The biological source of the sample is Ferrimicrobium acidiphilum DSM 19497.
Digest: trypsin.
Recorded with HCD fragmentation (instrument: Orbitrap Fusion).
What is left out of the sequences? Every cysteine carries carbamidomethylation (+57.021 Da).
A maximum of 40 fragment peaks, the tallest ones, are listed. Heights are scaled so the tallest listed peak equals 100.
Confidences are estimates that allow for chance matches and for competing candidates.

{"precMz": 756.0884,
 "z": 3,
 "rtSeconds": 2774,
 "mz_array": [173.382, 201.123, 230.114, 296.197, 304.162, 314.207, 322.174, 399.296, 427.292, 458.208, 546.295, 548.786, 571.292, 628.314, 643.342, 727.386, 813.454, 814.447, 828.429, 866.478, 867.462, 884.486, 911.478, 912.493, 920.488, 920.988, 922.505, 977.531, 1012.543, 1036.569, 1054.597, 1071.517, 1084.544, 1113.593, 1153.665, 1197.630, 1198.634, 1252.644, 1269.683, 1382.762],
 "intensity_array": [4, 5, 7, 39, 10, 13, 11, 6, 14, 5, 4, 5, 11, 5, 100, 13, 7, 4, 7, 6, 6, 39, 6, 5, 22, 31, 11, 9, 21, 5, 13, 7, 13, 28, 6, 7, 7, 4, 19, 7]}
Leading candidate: VTILPTGMALGVTQQLPLEER, secure, 99%
PTMs: none | Chemical formula: C100H172N26O31S | Monoisotopic mass: 2265.2403 Da | Matched intensity: 82% | Protein's organism: Ferrimicrobium acidiphilum | Order taken from the database: V1-T2, P5-M8, Q15-L16, P17-E19, E20-R21
Fragment ions: 201.123 = b2, 230.114 = int TQ, 296.197 = b3-18, 304.162 = y2, 314.207 = b3, 322.174 = y5^2, 399.296 = a4, 427.292 = b4, 458.208 = int PTGMA, 548.786 = y9-17^2, 571.292 = int PTGMAL, 643.342 = y5, 813.454 = b8, 866.478 = b9-18, 867.462 = y7-17, 884.486 = b9, 911.478 = y17-18^2, 920.488 = y17^2, 920.988 = y17^2 M+1, 1012.543 = y8, 1054.597 = b11, 1113.593 = y9, 1153.665 = b12, 1252.644 = y11-17, 1269.683 = y11, 1382.762 = b14